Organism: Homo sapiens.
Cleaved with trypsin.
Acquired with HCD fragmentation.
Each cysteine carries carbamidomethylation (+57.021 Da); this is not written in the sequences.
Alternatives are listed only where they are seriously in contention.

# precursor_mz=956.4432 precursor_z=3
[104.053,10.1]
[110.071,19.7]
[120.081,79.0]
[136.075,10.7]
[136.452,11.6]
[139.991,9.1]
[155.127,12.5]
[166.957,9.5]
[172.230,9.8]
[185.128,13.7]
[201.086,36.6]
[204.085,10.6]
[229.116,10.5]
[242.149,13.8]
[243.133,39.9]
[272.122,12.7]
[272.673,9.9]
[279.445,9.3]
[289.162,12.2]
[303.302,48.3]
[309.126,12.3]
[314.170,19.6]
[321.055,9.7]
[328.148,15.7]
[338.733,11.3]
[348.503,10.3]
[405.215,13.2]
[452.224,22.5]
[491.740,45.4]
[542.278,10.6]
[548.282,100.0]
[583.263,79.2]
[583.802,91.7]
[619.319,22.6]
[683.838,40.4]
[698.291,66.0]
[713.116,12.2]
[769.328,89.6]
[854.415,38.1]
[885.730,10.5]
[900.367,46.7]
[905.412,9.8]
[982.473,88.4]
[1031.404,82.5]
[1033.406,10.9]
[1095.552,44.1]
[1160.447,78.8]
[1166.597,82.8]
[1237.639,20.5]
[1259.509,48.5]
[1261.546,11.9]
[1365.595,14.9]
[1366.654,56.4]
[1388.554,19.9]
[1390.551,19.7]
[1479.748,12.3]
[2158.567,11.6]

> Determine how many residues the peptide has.
It contains 24 residues.

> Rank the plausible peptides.
(ac)-MDPLRAQQLAAELEVEMMADMYNR (near certain)

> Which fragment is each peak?
| m/z | ion |
|---|---|
| 104.05 | Imm-M |
| 136.08 | Imm-Y |
| 185.13 | internal-LA |
| 201.09 | internal-AE |
| 229.12 | internal-EV |
| 242.15 | internal-QL |
| 243.13 | internal-EL |
| 272.12 | internal-AAE |
| 289.16 | y2 |
| 314.17 | internal-AEL |
| 452.22 | y3 |
| 491.74 | b8(2+) |
| 548.28 | b9(2+) |
| 583.26 | y4 |
| 583.80 | b10(2+) |
| 619.32 | b11(2+) |
| 683.84 | b12(2+) |
| 698.29 | y5 |
| 769.33 | y6 |
| 854.42 | b7 |
| 900.37 | y7 |
| 982.47 | b8 |
| 1031.40 | y8 |
| 1095.55 | b9 |
| 1160.45 | y9 |
| 1166.60 | b10 |
| 1237.64 | b11 |
| 1259.51 | y10 |
| 1366.65 | b12 |
| 1388.55 | y11 |
| 1479.75 | b13 |

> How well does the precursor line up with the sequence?
Theory gives m/z 956.4447; the error is then -1.5 ppm.

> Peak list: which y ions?
y2, y3, y4, y5, y6, y7, y8, y9, y10 and y11.